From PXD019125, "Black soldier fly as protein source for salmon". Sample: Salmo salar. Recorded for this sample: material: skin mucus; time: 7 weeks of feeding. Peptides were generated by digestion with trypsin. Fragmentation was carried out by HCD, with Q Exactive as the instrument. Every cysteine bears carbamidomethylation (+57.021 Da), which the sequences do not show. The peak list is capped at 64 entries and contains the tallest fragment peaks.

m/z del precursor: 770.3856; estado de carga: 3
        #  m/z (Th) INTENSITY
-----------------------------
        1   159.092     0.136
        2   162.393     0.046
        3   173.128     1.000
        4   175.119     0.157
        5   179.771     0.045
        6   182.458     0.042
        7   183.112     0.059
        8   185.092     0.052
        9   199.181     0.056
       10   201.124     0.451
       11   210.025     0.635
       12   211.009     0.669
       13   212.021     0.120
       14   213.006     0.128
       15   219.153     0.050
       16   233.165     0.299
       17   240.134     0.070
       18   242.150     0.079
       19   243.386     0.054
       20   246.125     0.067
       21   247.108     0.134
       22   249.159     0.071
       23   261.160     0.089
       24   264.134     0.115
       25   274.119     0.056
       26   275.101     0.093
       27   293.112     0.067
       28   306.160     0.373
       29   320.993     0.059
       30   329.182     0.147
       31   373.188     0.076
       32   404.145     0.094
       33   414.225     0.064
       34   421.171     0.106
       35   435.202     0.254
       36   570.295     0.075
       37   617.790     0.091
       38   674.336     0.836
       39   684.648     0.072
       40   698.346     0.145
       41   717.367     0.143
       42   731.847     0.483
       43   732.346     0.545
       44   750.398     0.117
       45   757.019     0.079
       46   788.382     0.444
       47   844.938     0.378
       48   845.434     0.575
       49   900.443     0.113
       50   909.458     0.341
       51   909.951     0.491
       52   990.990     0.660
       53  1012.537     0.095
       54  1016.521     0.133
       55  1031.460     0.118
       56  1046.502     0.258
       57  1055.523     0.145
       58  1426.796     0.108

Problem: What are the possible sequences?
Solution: SIQYELIDISVGGEVRDEMR
Confidence: 99%

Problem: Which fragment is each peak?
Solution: 173.128: a2; 674.336: y12(2+); 990.990: y17(2+); 845.434: y15(2+) iso1; 732.346: y13(2+) iso1; 731.847: y13(2+); 201.124: b2; 788.382: y14(2+); 844.938: y15(2+); 306.160: y2; 909.458: y16(2+); 1046.502: y18-NH3(2+); 435.202: y3; 175.119: y1; 329.182: b3; 1031.460: y9-NH3; 900.443: y16-H2O(2+); 421.171: int(QYE); 275.101: int(YE-H2O); 617.790: y11(2+); 242.150: int(IQ); 293.112: int(YE); 183.112: b2-H2O

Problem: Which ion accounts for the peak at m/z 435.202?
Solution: m/z 435.202 corresponds to y3, i.e. the last 3 residues (EMR), charge 1+.